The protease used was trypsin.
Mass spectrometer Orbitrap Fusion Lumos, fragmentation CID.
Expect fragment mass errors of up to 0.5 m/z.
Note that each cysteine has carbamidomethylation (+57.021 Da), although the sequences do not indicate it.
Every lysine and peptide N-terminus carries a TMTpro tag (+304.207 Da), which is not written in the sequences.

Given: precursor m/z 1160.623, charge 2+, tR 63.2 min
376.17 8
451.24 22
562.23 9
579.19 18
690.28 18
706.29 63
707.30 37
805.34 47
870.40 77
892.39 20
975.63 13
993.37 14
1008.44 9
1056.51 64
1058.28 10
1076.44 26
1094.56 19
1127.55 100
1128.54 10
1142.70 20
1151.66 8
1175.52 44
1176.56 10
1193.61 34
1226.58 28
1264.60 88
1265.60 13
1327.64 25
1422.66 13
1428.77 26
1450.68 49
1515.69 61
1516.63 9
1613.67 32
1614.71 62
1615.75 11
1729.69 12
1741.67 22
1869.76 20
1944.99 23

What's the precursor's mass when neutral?
In daltons, 2319.231, from (m/z − 1.00728) × 2.

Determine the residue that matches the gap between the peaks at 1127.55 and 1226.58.
The difference is 99.03, which corresponds to valine (V), residue mass 99.07.

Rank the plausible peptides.
ASQDVSTTVAWYQQK (99%)

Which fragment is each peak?
b1 = 376.17, y1 = 451.24, y2-NH3 = 562.23, y2 = 579.19, y3-NH3 = 690.28, b4 = 706.29, b5 = 805.34, y4 = 870.40, b6 = 892.39, b7 = 993.37, y5 = 1056.51, b8-H2O = 1076.44, b8 = 1094.56, y6 = 1127.55, y6 13C = 1128.54, prec-H2O 2+ = 1151.66, b9-H2O = 1175.52, b9 = 1193.61, y7 = 1226.58, b10 = 1264.60, b10 13C = 1265.60, y8 = 1327.64, a11 = 1422.66, y9 = 1428.77, b11 = 1450.68, y10 = 1515.69, y10 13C = 1516.63, b12 = 1613.67, y11 = 1614.71, y11 13C = 1615.75, y12 = 1729.69, b13 = 1741.67, b14 = 1869.76, y14 = 1944.99

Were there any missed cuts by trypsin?
None.

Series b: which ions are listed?
b1, b4, b5, b6, b7, b8, b9, b10, b11, b12, b13 and b14.